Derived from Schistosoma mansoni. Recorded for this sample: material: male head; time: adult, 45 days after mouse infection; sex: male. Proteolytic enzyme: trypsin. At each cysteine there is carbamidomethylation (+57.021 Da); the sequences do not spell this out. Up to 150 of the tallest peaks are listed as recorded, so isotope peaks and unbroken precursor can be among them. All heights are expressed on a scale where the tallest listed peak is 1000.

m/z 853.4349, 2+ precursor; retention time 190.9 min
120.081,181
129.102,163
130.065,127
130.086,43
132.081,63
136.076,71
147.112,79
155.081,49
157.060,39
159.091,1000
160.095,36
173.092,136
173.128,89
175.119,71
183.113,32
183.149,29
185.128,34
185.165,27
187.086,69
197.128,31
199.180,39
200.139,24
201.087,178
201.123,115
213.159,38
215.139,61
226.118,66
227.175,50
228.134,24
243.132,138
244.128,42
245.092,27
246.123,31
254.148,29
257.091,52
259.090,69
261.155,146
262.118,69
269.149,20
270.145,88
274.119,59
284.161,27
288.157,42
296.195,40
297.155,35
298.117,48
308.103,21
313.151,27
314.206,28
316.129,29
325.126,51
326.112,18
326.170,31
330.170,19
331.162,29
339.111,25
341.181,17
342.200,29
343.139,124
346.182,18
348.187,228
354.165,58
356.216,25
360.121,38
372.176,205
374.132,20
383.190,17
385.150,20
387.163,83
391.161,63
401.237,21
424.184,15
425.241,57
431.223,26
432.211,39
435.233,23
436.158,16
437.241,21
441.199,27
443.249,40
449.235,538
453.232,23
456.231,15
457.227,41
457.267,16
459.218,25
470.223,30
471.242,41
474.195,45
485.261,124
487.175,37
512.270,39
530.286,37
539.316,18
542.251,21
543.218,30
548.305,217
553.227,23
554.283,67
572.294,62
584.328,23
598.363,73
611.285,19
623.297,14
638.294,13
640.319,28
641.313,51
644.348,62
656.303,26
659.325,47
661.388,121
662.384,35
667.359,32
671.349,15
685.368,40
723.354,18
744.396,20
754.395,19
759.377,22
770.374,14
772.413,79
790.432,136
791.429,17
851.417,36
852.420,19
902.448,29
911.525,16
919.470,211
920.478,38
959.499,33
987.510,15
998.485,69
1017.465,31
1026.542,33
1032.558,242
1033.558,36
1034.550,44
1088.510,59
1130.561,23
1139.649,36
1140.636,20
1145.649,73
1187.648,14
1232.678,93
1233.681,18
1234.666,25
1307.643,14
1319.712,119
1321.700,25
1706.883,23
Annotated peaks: y1 at 147.112 | y2 at 261.155 | y3 at 348.187 | y4 at 449.235 | y5 at 548.305 | y6 at 661.388 | y7 at 790.432 | y8 at 919.470 | y9 at 1032.558 | y10 at 1145.649 | y11 at 1232.678 | y12 at 1319.712 | b2 at 201.087 | b3 at 387.163 | b4 at 474.195 | y1-H2O at 129.102 | y1-NH3 at 130.086 | y2-NH3 at 244.128 | y3-H2O at 330.170 | y3-NH3 at 331.162 | y4-H2O at 431.223 | y4-NH3 at 432.211 | y5-H2O at 530.286 | y7-H2O at 772.413 | y8-NH3 at 902.448 | y13-H2O²⁺ at 744.396 | b5-H2O at 543.218 | b6-H2O at 656.303 | a2 at 173.092 | internal-SL-CO at 173.128 | internal-SL-H2O at 183.113 | internal-LV-CO at 185.165 | internal-LL-CO at 199.180 | internal-SL at 201.123 | internal-LV at 213.159 | internal-LE-CO at 215.139 | internal-LL at 227.175 | internal-LE at 243.132 | internal-WS-CO at 246.123 | internal-SSL-H2O at 270.145 | internal-WS at 274.119 | internal-SSL at 288.157 | internal-SLL-H2O at 296.195 | internal-EW-H2O at 298.117 | internal-SLL at 314.206 | internal-EW at 316.129 | internal-ELV at 342.200 | internal-LEE-H2O at 354.165 | internal-LLE at 356.216 | internal-LEE at 372.176 | internal-SSLL at 401.237 | internal-SLLE at 443.249 | internal-EELV at 471.242 | internal-LLEE at 485.261 | imm W at 159.091 | imm W iso1 at 160.095 | y7 iso1 at 791.429 | y8 iso1 at 920.478 | y9 iso1 at 1033.558 | y11 iso1 at 1233.681
Top hit: AEWSSLLEELVTSNK
Estimated confidence: confident, 99%
Alternatives: none
Modified residues: none | Formula: C75H120N18O27 | Error: -1.0 ppm | Matched intensity: 64% | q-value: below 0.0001 | Residues the ladder does not order: A1-E2